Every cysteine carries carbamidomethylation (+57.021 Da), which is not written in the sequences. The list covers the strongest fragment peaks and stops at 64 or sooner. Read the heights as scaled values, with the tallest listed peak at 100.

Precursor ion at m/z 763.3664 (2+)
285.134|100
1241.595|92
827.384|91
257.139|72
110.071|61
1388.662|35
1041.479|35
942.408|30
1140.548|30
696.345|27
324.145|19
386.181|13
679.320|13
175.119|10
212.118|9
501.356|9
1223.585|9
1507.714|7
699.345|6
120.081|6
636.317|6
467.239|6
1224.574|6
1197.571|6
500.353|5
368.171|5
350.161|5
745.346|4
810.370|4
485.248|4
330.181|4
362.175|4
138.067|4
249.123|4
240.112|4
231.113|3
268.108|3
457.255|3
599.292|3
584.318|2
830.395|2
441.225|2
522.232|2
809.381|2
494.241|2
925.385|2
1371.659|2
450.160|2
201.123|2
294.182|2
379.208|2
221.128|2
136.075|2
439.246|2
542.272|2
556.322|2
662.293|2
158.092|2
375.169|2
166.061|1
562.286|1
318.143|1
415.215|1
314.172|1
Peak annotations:
ion	m/z
y1	175.12
y3	379.21
y4	542.27
y5	599.29
y6	696.35
y7	827.38
y8	942.41
y9	1041.48
y10	1140.55
y11	1241.60
y12	1388.66
b2	285.13
b3	386.18
b4	485.25
b5	584.32
b6	699.35
y1-NH3	158.09
y6-NH3	679.32
y8-NH3	925.39
y11-H2O	1223.59
y11-NH3	1224.57
b3-H2O	368.17
b4-H2O	467.24
a2	257.14
a4	457.26
a5	556.32
internal TV	201.12
internal FT-CO	221.13
internal FT-H2O	231.11
internal FT	249.12
internal VVD	314.17
internal PGY	318.14
internal TVVD	415.22
internal PGYGF	522.23
imm(H)	110.07
imm(F)	120.08
imm(Y)	136.08
Best match: HFTVVDMPGYGFR
Assignment confidence: almost certain, 99%
Elemental formula: C71H100N18O18S
Monoisotopic mass: 1524.7184 Da
Precursor error: -0.1 ppm
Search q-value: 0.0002
Order not shown by the fragments: G11-F12

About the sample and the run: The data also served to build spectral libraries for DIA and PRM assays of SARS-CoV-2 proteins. Digestion enzyme: trypsin. Run on Orbitrap Fusion Lumos.